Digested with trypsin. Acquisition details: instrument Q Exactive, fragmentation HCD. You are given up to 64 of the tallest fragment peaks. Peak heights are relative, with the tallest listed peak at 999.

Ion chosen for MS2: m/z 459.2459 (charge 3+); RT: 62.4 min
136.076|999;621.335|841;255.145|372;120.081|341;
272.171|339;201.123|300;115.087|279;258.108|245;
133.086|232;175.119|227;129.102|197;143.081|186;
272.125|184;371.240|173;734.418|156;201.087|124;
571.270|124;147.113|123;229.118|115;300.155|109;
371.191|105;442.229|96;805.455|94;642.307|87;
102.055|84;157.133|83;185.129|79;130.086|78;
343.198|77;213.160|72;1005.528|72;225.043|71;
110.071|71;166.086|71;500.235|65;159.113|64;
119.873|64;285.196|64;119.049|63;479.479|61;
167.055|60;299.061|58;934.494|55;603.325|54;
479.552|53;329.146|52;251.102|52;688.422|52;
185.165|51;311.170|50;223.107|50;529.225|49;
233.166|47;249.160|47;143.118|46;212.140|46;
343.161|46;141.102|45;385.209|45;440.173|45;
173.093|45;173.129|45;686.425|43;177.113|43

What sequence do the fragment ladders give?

Precursor record: m/z 459.2459 | charge 3+ | neutral mass 1374.716 Da.

In the y series, reading runs from the C-terminus and begins at water plus a proton (19.018):
y1 175.119: +156.101 = R
y2 272.171: +97.052 = P
y3 371.240: +99.069 = V
y5 621.335: +250.095 = perhaps C + F, or S + Y (order unknown)
y6 734.418: +113.083 = L/I
y7 805.455: +71.037 = A
y8 934.494: +129.039 = E
y9 1005.528: +71.034 = A
MH+ exceeds the last y ion by 370.20, corresponding to a gap, not read here

b series, N-terminal end first, starting from the mass of a proton (1.007):
b2 143.081: +142.074 = maybe A + A
b3 258.108: +115.027 = D
b4 371.191: +113.083 = L/I
b5 442.229: +71.038 = A
b6 571.270: +129.041 = E
b7 642.307: +71.037 = A

Partial sequence: [142.074 Da]DLAEAL[250.095 Da]VPR. Each L may be isoleucine.

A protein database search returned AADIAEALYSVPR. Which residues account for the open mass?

142.074 = AA (calculated 142.074)
250.095 = YS (calculated 250.095)
Peptide mass: 1374.714 Da (calculated).

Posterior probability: 99%
Peak labels: 175.119: y1; 272.171: y2; 371.240: y3; 621.335: y5; 311.170: y5++; 734.418: y6; 805.455: y7; 934.494: y8; 1005.528: y9; 143.081: b2; 258.108: b3; 371.191: b4; 442.229: b5; 571.270: b6; 642.307: b7; 255.145: y2-NH3; 603.325: y5-H2O; 115.087: a2; 343.198: a4; 157.133: int(IA-CO); 173.093: int(AE-CO); 185.129: int(IA); 201.087: int(AE); 201.123: int(DI-CO); 223.107: int(YS-CO); 229.118: int(DI); 251.102: int(YS); 272.125: int(AEA); 300.155: int(ADI); 385.209: int(IAEA); 102.055: imm. E; 136.076: imm. Y